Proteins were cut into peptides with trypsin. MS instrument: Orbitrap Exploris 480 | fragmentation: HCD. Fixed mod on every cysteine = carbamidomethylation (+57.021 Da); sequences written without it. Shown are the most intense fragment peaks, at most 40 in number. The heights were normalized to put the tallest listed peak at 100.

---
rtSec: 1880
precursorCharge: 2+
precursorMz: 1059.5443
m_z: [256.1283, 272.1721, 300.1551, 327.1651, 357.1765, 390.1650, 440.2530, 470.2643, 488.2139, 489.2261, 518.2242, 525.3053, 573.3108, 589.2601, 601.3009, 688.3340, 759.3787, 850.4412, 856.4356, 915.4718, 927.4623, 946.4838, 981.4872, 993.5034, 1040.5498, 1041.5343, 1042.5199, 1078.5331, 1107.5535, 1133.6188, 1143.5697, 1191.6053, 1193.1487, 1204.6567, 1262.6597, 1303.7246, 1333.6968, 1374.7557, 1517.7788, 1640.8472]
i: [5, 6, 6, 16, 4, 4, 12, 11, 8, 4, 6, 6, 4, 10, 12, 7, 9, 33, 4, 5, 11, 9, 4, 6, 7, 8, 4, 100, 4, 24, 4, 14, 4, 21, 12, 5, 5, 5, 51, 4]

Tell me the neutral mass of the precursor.
2117.074 Da, found by subtracting 1.00728 from the m/z and multiplying the difference by 2.

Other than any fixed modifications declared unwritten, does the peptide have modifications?
No, nothing to report.

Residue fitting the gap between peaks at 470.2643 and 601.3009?
The peaks are 131.0366 apart, matching methionine (M) with residue mass 131.0405.

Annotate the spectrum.
256.13 -> PSA internal, 272.17 -> y2, 300.16 -> b3, 327.17 -> PSAA internal, 440.25 -> PSAAI internal, 470.26 -> b5, 573.31 -> a6, 601.30 -> b6, 850.44 -> y8, 856.44 -> b9, 927.46 -> b10, 981.49 -> y9, 1040.55 -> b11, 1078.53 -> y10, 1191.61 -> y11, 1262.66 -> y12, 1333.70 -> y13, 1517.78 -> y15

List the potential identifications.
ALDLGMPSAAIPMPPPSAEPR, confident, 98%

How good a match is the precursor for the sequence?
The m/z calculates to 1059.5397, so the error is +4.3 ppm.

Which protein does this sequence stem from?
Serine-threonine protein kinase (MXAN_1088, Q1DDC5), residues 161 to 181.

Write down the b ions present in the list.
b3, b5, b6, b9, b10 and b11.

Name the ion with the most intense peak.
What appears at m/z 1078.5331 is y10, namely the last 10 residues (PMPPPSAEPR), charge 1+.